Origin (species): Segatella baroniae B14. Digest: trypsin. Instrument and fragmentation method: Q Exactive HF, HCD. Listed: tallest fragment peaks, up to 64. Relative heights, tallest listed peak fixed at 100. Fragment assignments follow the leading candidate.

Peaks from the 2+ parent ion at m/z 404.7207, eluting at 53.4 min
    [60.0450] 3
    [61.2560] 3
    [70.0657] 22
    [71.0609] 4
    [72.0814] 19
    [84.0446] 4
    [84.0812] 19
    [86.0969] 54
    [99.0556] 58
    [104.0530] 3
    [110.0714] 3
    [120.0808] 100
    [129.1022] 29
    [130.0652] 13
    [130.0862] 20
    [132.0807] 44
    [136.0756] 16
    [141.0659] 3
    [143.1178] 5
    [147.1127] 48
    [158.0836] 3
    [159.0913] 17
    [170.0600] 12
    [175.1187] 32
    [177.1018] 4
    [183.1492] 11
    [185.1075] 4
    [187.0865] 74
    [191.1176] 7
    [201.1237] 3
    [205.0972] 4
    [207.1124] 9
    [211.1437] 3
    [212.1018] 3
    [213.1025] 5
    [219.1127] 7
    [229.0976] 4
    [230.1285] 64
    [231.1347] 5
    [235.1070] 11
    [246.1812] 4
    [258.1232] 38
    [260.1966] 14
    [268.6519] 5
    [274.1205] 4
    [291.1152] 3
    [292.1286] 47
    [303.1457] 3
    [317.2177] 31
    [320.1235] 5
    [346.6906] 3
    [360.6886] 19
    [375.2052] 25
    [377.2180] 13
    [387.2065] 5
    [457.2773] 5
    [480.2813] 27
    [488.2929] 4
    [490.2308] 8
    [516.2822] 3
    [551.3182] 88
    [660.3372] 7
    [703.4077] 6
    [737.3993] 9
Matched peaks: 147.1127: y1, 260.1966: y2, 317.2177: y3, 480.2813: y4, 551.3182: y5, 737.3993: y6, 258.1232: b2, 129.1022: y1-H2O, 130.0862: y1-NH3, 360.6886: y6-NH3++, 230.1285: a2, 292.1286: int AYG, 84.0812: Imm-K-NH3, 86.0969: Imm-L/I, 136.0756: Imm-Y, 159.0913: Imm-W
Leading candidate: AWAYGLK
Est. probability: 0.99
Calculated monoisotopic mass: 807.4279 Da; Error: -1.3 ppm; Share of listed intensity explained: 48%; Bonds covered: 6 of 6; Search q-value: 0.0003; Taxon: Segatella baroniae; Neutral mass: 807.427 Da; Order not shown by the fragments: none